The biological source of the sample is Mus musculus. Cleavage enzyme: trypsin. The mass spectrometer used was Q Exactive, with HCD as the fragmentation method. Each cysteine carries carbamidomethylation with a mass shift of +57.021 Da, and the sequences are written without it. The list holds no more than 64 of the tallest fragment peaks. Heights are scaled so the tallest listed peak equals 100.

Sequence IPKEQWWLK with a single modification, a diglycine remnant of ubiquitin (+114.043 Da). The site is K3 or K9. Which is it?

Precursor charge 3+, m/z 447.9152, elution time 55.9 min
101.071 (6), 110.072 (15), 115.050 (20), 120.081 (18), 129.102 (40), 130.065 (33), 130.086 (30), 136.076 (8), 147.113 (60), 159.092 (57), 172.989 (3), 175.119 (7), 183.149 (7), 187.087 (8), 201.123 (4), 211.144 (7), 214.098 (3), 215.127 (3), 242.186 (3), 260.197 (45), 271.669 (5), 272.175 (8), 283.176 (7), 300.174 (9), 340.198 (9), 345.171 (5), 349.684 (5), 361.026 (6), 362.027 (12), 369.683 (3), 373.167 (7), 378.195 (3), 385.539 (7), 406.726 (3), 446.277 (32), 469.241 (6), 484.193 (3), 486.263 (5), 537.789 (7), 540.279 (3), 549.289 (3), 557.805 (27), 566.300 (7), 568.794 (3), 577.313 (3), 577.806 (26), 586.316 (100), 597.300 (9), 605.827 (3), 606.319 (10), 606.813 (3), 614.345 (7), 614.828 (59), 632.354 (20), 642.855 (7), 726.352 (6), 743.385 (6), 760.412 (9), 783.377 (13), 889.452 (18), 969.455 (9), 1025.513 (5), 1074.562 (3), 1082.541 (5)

The modification resides on K3; written in full, IPK[GG]EQWWLK. With the modification on K3 there is a fit to y1 at 147.113, y2 at 260.197 and y3 at 446.277; with it on K9 there is not.

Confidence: 0.99
Peak labels: y1 = 147.113; y2 = 260.197; y3 = 446.277; y4 = 632.354; y5 = 760.412; y6 = 889.452; y7²⁺ = 566.300; y8²⁺ = 614.828; b2 = 211.144; b7 = 1082.541; y1-H2O = 129.102; y1-NH3 = 130.086; y2-H2O = 242.186; y3-NH3²⁺ = 215.127; y4-H2O = 614.345; y5-NH3 = 743.385; y8-H2O²⁺ = 605.827; y8-NH3²⁺ = 606.319; a2 = 183.149; internal-PK[GG] = 340.198; internal-WW-CO = 345.171; internal-WW = 373.167; internal-PK[GG]E = 469.241; internal-PK[GG]EQ = 597.300; internal-PK[GG]EQW = 783.377; internal-PK[GG]EQWW = 969.455; Q immonium = 101.071; W immonium = 159.092